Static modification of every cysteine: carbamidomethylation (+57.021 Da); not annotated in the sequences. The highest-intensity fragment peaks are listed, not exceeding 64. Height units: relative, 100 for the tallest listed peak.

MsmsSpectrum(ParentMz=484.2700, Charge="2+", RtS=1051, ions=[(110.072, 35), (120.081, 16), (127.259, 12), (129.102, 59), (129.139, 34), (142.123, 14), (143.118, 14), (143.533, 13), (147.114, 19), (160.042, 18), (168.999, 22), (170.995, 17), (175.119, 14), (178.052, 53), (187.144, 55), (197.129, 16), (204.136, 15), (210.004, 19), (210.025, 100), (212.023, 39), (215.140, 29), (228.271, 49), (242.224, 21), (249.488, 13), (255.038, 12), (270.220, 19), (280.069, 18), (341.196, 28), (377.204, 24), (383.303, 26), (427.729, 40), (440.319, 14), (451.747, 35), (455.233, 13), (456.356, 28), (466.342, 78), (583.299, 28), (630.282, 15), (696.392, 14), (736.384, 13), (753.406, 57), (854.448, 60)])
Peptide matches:
* ITGIQNHGK (0.99)
Modified residues: none | Monoisotopic mass: 966.5247 Da | Precursor error: +0.8 ppm | Intensity explained: 41% | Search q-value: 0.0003 | Observed mass: 966.525 Da
Annotated peaks: 110.072 imm H, 129.102 y1-H2O, 147.114 y1, 187.144 a2, 197.129 b2-H2O, 204.136 y2, 215.140 b2, 341.196 y3, 377.204 y7++, 427.729 y8++, 455.233 y4, 583.299 y5, 696.392 y6, 736.384 y7-NH3, 753.406 y7, 854.448 y8

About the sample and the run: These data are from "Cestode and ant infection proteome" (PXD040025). The origin of the sample is Temnothorax nylanderi. The proteins were cleaved with trypsin. The mass spectrometer used was Q Exactive HF, with HCD as the fragmentation method.